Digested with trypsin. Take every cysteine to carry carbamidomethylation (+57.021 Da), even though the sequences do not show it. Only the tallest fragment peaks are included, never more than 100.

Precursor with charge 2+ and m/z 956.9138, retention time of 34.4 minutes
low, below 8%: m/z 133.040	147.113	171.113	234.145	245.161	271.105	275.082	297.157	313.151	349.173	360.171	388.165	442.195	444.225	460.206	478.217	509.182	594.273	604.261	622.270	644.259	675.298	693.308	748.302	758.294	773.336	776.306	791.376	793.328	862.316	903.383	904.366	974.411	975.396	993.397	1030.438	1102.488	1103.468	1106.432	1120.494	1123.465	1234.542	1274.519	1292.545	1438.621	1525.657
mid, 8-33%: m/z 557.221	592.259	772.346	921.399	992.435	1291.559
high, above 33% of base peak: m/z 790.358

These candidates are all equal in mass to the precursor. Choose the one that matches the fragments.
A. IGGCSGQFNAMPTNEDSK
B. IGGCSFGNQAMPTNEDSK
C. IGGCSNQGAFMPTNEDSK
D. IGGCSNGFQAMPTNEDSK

IGGCSFGNQAMPTNEDSK, labeled B.

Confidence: high
Fragment matches: y1 = 147.113, b2 = 171.113, y2 = 234.145, int GGC = 275.082, int PTN = 313.151, y3 = 349.173, a4 = 360.171, b4 = 388.165, int PTNE = 442.195, y4-H2O = 460.206, y4 = 478.217, int PTNED = 557.221, y5 = 592.259, a6 = 594.273, b6-H2O = 604.261, b6 = 622.270, y6-H2O = 675.298, y6 = 693.308, y7-H2O = 772.346, y7-NH3 = 773.336, b8-NH3 = 776.306, y7 = 790.358, b8 = 793.328, b9-H2O = 903.383, b9-NH3 = 904.366, b9 = 921.399, b10-H2O = 974.411, b10-NH3 = 975.396, b10 = 992.435, y10-H2O = 1102.488, y10-NH3 = 1103.468, b11-NH3 = 1106.432, y10 = 1120.494, b11 = 1123.465, y11 = 1234.542, y12-NH3 = 1274.519, y12 = 1291.559, y13 = 1438.621, y14 = 1525.657